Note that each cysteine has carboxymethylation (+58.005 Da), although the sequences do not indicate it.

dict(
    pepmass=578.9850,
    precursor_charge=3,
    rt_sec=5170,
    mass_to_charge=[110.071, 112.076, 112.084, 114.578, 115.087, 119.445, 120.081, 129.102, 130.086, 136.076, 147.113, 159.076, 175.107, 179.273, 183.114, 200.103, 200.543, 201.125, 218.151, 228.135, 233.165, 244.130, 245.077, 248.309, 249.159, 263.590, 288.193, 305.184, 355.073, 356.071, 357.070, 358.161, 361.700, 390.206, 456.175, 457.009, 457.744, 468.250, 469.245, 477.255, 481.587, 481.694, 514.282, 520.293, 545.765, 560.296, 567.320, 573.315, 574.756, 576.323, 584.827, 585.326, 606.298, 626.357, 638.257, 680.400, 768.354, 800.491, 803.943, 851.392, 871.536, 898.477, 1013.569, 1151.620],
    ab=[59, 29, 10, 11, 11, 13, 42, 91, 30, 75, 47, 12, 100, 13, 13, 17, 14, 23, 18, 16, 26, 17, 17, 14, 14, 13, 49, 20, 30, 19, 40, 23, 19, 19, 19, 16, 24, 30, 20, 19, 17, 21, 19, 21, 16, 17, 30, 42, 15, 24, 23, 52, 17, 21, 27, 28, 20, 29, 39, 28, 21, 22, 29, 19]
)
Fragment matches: 147.113 = y1 +K; 218.151 = y2 +A; 305.184 = y3 +S; 468.250 = y4 +Y; 567.320 = y5 +V; 680.400 = y6 +L; 1013.569 = y9 +GYI; 803.943 = y14^2; 244.130 = b2 +KD; 585.326 = b5 +ELV; 361.700 = b6^2 +H; 390.206 = b7^2 +G; 584.827 = b10^2 +YIL; 129.102 = y1-18; 130.086 = y1-17; 201.125 = y2-17; 1151.620 = b10-17; 573.315 = precursor-17^3; 358.161 = internal DEL; 110.071 = imm(H); 136.076 = imm(Y)
Plausible peptides:
- KDELVHGYILVYSAK	very high, 99%
Calculated mass: 1733.9352 Da; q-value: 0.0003; Taxon: Homo sapiens; Stretches of unproven order: E3-V5, Y8-I9

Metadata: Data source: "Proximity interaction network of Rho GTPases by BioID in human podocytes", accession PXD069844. The specimen is from Homo sapiens. Experimental condition: material: immortalized podocytes, streptavidin pulldown; treatment: BioID bait Rac1; genotype: nucleotide-free mutant. The enzyme used for digestion was trypsin. The instrument used was Orbitrap Fusion.